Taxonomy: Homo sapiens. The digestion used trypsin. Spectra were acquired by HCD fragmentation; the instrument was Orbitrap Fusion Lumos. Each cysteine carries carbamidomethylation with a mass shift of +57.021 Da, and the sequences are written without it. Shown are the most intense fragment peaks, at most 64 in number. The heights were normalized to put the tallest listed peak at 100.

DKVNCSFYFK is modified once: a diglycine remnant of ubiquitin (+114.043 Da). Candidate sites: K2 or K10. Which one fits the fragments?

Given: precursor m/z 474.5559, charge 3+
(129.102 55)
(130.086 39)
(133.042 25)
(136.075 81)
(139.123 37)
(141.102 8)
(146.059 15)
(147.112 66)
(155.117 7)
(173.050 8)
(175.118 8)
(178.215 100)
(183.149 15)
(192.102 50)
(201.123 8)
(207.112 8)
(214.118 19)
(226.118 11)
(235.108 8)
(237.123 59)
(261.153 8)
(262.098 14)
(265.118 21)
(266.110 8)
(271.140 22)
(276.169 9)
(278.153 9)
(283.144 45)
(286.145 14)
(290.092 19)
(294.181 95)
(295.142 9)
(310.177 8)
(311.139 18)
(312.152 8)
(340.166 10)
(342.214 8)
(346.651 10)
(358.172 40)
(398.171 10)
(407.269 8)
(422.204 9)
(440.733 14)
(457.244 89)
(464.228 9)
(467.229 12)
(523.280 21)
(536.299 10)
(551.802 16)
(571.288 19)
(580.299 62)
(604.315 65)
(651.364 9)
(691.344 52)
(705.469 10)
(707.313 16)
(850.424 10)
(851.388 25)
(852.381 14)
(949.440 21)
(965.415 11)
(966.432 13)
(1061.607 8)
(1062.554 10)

Fits K2, not K10: y1 at 147.112, y2 at 294.181 and y4 at 604.315. The site turns out to be K2: DK(gg)VNCSFYFK.

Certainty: secure
Annotation:
mz,ion
129.102,y1-H2O
130.086,y1-NH3
133.042,immonium C(cam)
136.075,immonium Y
147.112,y1
276.169,y2-H2O
286.145,b4++
294.181,y2
340.166,b2-H2O
358.172,b2
398.171,int SFY
457.244,b3
571.288,b4
604.315,y4
691.344,y5
851.388,y6
965.415,b7